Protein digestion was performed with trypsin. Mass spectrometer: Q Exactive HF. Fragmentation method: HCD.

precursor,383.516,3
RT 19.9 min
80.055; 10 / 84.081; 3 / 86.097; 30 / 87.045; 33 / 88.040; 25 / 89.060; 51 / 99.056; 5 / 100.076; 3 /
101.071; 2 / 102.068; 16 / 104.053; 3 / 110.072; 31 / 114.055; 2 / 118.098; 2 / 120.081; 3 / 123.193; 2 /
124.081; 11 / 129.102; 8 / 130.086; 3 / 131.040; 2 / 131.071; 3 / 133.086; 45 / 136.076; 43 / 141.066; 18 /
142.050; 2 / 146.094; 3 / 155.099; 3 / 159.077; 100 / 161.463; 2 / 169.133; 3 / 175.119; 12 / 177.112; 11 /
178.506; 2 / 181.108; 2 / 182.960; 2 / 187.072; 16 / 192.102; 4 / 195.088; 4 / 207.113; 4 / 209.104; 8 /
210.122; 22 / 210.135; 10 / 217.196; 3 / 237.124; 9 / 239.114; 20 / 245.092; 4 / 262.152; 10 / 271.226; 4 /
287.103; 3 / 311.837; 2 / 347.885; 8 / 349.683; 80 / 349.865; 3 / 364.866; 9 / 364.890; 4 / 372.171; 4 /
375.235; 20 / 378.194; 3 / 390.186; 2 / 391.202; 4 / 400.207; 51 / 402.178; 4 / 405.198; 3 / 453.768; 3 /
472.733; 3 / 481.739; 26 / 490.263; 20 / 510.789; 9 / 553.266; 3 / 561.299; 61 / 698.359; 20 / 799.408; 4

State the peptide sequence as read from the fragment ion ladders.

Precursor neutral mass is 1147.526 Da (m/z 383.516, charge state 3+).

y ions, from the C-terminus, starting at water plus a proton (19.018):
y1 175.119: +156.101 = R
y2 262.152: +87.033 = S
y3 375.235: +113.083 = L/I
y4 490.263: +115.028 = D
y5 561.299: +71.036 = A
y6 698.359: +137.060 = H
y7 799.408: +101.049 = T
Going from the last y ion to the whole peptide (MH+): 349.13 = a gap that may be W + Y (this step gives no order)

These steps get as far as [gap 349.13]THADLSR, leaving the gaps open. Mass does not tell L from I, so L stands for either.

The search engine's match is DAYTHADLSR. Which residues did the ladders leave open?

349.13 Da is DAY, whose residues add up to 349.127.
Peptide mass: 1147.526 Da (calculated).

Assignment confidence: firm, 99%
Assignments: 86.097 is imm L/I | 88.040 is a1+ | 110.072 is imm H | 136.076 is imm Y | 159.077 is a2+ | 175.119 is y1+ | 181.108 is internal HA-CO | 187.072 is b2+ | 209.104 is internal HA | 237.124 is y4-NH3++ | 239.114 is internal TH | 262.152 is y2+ | 349.683 is y6++ | 375.235 is y3+ | 391.202 is y7-H2O++ | 400.207 is y7++ | 402.178 is internal YTH | 472.733 is y8-H2O++ | 481.739 is y8++ | 490.263 is y4+ | 561.299 is y5+ | 698.359 is y6+ | 799.408 is y7+